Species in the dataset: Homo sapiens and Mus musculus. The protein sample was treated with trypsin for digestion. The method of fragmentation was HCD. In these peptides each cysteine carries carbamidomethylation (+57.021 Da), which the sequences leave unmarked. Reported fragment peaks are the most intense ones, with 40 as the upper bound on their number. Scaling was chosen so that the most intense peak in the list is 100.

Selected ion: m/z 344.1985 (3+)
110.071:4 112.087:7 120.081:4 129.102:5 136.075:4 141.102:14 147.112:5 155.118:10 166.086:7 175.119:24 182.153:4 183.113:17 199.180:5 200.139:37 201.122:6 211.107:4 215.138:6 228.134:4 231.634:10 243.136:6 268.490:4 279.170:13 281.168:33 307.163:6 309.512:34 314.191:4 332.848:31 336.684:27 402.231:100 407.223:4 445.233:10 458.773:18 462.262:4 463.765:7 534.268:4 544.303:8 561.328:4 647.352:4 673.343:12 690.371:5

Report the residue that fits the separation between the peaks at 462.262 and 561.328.
The gap amounts to 99.066; the matching residue is valine (V) at residue mass 99.068.

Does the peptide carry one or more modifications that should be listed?
No modification to report.

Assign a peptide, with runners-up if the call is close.
NLIEVMRR
Posterior probability: 99%

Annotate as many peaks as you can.
imm. R-17 = 112.087; y1 = 175.119; a2 = 200.139; b2-17 = 211.107; int IE-28 = 215.138; b2 = 228.134; y3^2 = 231.634; int IE = 243.136; y6^3 = 268.490; y4^2 = 281.168; y2-17 = 314.191; y5-18^2 = 336.684; y6^2 = 402.231; y3-17 = 445.233; y7^2 = 458.773; y3 = 462.262; y4-17 = 544.303; y4 = 561.328; y5-17 = 673.343; y5 = 690.371